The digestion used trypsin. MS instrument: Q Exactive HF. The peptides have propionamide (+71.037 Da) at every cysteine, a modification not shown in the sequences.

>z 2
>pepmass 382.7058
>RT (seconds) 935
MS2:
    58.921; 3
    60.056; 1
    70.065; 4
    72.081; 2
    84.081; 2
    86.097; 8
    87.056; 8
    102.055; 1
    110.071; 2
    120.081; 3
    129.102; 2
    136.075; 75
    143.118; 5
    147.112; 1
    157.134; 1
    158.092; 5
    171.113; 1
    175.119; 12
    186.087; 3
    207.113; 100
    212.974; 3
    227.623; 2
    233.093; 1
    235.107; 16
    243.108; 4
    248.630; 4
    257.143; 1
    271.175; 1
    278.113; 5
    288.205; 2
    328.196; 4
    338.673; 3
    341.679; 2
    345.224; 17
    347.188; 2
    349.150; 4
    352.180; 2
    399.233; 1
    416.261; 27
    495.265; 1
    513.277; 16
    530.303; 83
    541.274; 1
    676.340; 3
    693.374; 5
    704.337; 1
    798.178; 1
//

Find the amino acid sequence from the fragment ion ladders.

Neutral mass 763.397 Da (precursor m/z 382.7058, 2+).

y fragments, read from the C-terminus, starting with one water and one proton (19.018):
y1 175.119: +156.101 = R
y2 288.205: +113.086 = L/I
y3 345.224: +57.019 = G
y4 416.261: +71.037 = A
y5 530.303: +114.042 = N
y6 693.374: +163.071 = Y
End of the y ladder to MH+: 71.03 = A

For the b series, read from the N-terminus and start from a proton (1.007):
b2 235.107: +234.100 = a gap (could be A + Y, or F + S, or H + P, in either order)
b3 349.150: +114.043 = N

This spectrum was matched to AYNAGIR, which has a computed mass of 763.398 Da. The masses do not tell L from I, so that choice is not read from the ladders.

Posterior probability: 0.99
Assigned peaks:
86.097: immonium L/I
87.056: immonium N
136.075: immonium Y
143.118: internal GI-CO
158.092: y1-NH3
171.113: internal GI
175.119: y1
186.087: internal NA
207.113: a2
235.107: b2
243.108: internal NAG
257.143: y5-NH3++
271.175: y2-NH3
278.113: internal YN
288.205: y2
328.196: y3-NH3
338.673: y6-NH3++
345.224: y3
347.188: y6++
349.150: b3
399.233: y4-NH3
416.261: y4
513.277: y5-NH3
530.303: y5
676.340: y6-NH3
693.374: y6